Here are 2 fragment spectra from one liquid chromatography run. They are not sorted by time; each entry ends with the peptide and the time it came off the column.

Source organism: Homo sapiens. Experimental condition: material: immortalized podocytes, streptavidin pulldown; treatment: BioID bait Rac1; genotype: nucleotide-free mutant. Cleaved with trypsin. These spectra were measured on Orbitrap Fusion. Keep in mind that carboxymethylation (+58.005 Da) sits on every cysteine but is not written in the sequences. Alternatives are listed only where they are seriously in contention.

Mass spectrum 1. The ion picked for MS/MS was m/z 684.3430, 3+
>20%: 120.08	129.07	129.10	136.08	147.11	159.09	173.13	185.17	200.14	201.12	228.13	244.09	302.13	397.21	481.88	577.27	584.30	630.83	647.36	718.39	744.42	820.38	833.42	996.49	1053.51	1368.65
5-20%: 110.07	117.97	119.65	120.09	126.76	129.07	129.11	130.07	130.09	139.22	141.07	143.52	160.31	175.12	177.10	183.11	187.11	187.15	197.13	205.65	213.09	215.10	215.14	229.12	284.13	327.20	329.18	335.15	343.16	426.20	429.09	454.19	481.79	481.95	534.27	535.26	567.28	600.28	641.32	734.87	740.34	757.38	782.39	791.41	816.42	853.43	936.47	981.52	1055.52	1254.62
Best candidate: GADLNLVDSLGYN(deam)ALHYSK
Confidence: 0.99
Explained peaks: 110.07 = immonium H, 129.07 = b2, 129.10 = y1-H2O, 130.09 = y1-NH3, 136.08 = immonium Y, 147.11 = y1, 244.09 = b3, 284.13 = VDS-H2O internal, 302.13 = VDS internal, 327.20 = NLV internal, 343.16 = DLN internal, 397.21 = y3, 454.19 = b5-NH3, 534.27 = y4, 567.28 = b6-NH3, 584.30 = b6, 647.36 = y5, 718.39 = y6, 782.39 = y14-NH3^2, 833.42 = y7, 996.49 = y8, 1053.51 = y9, 1055.52 = b11, 1368.65 = y12
RT: 115.8 min

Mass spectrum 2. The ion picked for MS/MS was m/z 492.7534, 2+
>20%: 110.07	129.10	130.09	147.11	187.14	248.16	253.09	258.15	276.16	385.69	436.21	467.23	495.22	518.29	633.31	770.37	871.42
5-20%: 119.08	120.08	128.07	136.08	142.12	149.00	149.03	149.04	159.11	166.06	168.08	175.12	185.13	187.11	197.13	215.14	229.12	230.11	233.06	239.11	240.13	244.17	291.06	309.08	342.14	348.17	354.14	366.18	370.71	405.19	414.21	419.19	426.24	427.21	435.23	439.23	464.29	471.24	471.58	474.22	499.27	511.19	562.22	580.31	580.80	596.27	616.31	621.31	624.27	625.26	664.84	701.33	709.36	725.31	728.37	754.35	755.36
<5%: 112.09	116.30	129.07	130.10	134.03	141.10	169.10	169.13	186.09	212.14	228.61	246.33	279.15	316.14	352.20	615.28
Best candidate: ITHDIEEK
Confidence: 0.99
Explained peaks: 110.07 = immonium H, 129.10 = y1-H2O, 130.09 = y1-NH3, 147.11 = y1, 187.14 = a2, 197.13 = b2-H2O, 215.14 = b2, 229.12 = DI internal, 239.11 = TH internal, 253.09 = HD internal, 258.15 = y2-H2O, 276.16 = y2, 352.20 = b3, 354.14 = THD internal, 366.18 = HDI internal, 385.69 = y6^2, 405.19 = y3, 427.21 = y7-H2O^2, 436.21 = y7^2, 467.23 = b4, 495.22 = HDIE internal, 518.29 = y4, 580.31 = b5, 633.31 = y5, 709.36 = b6, 770.37 = y6, 871.42 = y7
RT: 36.6 min